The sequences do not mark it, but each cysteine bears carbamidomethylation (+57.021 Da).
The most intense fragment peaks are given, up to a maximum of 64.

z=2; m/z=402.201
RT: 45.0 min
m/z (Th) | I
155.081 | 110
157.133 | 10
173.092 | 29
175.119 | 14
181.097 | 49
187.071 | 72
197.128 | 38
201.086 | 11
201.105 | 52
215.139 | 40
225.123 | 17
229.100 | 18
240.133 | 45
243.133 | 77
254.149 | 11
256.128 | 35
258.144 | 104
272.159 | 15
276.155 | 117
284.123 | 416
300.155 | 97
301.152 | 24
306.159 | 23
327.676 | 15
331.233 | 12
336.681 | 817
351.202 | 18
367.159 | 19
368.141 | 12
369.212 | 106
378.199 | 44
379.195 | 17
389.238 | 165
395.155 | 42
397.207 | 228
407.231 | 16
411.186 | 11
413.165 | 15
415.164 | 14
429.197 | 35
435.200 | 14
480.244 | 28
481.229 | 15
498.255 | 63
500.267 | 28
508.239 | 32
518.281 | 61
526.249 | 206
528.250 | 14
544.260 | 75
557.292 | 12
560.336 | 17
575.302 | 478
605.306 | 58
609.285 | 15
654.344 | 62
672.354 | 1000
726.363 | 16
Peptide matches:
- MPGELEK, 0.99
Molecular formula: C34H58N8O12S; Calculated mass: 802.3895 Da; Matched intensity: 82%; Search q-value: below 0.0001; Protein match: Superoxide dismutase (sodB, Q5LQZ2); Position in protein: 96-102; Organism: Ruegeria pomeroyi; Observed mass: 802.387 Da; Order not fixed by the main ion series: E6-K7
Assignments: 276.155 (y2), 389.238 (y3), 518.281 (y4), 575.302 (y5), 672.354 (y6), 336.681 (y6 2+), 229.100 (b2), 415.164 (b4), 528.250 (b5), 258.144 (y2-H2O), 500.267 (y4-H2O), 557.292 (y5-H2O), 654.344 (y6-H2O), 327.676 (y6-H2O 2+), 201.105 (a2), 155.081 (internal-PG), 187.071 (internal-GE), 215.139 (internal-EL-CO), 225.123 (internal-EL-H2O), 243.133 (internal-EL), 284.123 (internal-PGE), 300.155 (internal-GEL), 397.207 (internal-PGEL), 429.197 (internal-GELE), 526.249 (internal-PGELE)

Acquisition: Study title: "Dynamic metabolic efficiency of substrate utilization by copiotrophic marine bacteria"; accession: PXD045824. Organisms in this study: Alteromonas macleodii and Ruegeria pomeroyi DSS-3. Sample details: strain: DSS-3; material: cells; medium: acetate. Protein cleavage by trypsin. MS/MS acquired on Orbitrap Fusion.